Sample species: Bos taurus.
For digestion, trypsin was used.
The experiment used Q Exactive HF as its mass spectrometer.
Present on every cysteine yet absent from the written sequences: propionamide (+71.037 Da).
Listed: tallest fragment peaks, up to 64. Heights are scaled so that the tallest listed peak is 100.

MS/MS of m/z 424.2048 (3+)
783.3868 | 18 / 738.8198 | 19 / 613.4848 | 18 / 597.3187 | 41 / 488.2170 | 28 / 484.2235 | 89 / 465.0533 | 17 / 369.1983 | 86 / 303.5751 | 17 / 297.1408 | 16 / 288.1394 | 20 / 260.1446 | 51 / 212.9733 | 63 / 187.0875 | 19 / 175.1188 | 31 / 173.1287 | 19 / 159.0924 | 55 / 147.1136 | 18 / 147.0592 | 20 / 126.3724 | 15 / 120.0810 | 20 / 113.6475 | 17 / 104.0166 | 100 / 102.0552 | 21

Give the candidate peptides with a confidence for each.
CLEAWLDGHR, confident

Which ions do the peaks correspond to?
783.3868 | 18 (y6) / 738.8198 | 19 (?) / 613.4848 | 18 (?) / 597.3187 | 41 (y5) / 488.2170 | 28 (b4) / 484.2235 | 89 (y4) / 465.0533 | 17 (?) / 369.1983 | 86 (y3) / 303.5751 | 17 (?) / 297.1408 | 16 (?) / 288.1394 | 20 (b2) / 260.1446 | 51 (a2) / 212.9733 | 63 (?) / 187.0875 | 19 (?) / 175.1188 | 31 (y1) / 173.1287 | 19 (?) / 159.0924 | 55 (immonium W) / 147.1136 | 18 (?) / 147.0592 | 20 (a1) / 126.3724 | 15 (?) / 120.0810 | 20 (?) / 113.6475 | 17 (?) / 104.0166 | 100 (?) / 102.0552 | 21 (immonium E)